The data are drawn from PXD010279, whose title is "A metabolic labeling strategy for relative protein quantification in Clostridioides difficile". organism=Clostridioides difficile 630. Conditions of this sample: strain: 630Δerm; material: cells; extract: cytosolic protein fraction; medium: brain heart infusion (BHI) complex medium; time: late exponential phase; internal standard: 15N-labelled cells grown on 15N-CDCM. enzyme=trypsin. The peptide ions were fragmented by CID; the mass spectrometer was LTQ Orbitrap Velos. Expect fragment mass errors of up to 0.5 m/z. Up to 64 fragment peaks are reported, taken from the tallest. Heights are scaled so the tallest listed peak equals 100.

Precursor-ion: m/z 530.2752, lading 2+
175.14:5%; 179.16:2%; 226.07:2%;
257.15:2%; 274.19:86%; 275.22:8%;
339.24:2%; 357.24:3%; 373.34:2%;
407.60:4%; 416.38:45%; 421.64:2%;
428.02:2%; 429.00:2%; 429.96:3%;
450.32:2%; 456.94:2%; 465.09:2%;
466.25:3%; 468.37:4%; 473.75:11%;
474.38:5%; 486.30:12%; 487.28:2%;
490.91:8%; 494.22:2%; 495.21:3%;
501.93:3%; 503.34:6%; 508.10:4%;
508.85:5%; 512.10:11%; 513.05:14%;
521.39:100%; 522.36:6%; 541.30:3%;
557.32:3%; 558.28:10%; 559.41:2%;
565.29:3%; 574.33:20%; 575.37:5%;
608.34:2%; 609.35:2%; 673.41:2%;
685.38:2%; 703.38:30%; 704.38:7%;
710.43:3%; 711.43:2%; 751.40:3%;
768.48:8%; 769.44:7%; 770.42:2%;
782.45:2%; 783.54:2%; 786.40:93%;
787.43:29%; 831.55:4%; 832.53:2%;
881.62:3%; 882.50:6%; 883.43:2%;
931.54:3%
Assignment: LDKEANDVR
Confidence: 99%
Modifications: none | Formula: C43H74N14O17 | Theoretical neutral mass: 1058.5356 Da | Mass error: +0.2 ppm | Share of listed intensity explained: 75% | Bonds covered: 7 of 8 | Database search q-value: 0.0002 | Source protein: Acetate kinase (ackA, Q18B36) | Species: Clostridioides difficile
Identified fragments:
y(1) 175.14
y(2)-NH3 257.15
y(2) 274.19
b(3)-H2O 339.24
b(3) 357.24
y(7)++ 416.38
b(4)-H2O 468.37
y(8)++ 473.75
b(4) 486.30
b(4) 13C 487.28
y(4) 503.34
precursor-H2O++ 521.39
y(5) 574.33
y(5) 13C 575.37
y(6) 703.38
y(6) 13C 704.38
b(7)-H2O 768.48
b(7) 786.40
b(7) 13C 787.43
y(7) 831.55
y(7) 13C 832.53